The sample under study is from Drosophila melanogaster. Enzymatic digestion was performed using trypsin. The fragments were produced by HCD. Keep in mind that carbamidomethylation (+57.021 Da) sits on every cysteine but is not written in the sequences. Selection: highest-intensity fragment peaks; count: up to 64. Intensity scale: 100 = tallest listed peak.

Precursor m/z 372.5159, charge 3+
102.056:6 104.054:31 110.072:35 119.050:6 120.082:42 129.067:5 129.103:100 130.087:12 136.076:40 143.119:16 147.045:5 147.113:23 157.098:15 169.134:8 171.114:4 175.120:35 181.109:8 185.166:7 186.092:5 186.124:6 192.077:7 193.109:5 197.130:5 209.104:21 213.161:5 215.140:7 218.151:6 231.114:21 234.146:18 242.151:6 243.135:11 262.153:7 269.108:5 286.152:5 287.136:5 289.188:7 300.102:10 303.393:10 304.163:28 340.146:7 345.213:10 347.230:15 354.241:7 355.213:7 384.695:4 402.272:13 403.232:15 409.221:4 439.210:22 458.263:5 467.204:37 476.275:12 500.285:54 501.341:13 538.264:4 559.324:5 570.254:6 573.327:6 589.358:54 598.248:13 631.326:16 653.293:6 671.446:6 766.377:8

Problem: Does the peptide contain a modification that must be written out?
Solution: Nope.

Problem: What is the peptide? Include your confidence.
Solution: EFAHMPVER (0.99)

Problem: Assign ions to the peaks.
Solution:
- a1+, 102.056
- M immonium, 104.054
- H immonium, 110.072
- F immonium, 120.082
- y1+, 175.120
- y2-H2O+, 286.152
- y2-NH3+, 287.136
- y2+, 304.163
- internal AHM, 340.146
- y6++, 384.695
- y3+, 403.232
- b4-H2O+, 467.204
- y4+, 500.285
- b5-H2O+, 598.248
- y5+, 631.326

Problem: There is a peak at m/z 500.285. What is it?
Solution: Assignment for m/z 500.285: y4+, i.e. the last 4 residues (PVER), charge 1+.

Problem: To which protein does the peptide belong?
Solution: Translation factor waclaw, mitochondrial (waw, Q9VRH6), residues 90 to 98 (not unique: other genes encoding it, 1).

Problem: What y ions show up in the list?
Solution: y1, y2, y3, y4, y5 and y6.

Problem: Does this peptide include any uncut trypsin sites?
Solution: Zero.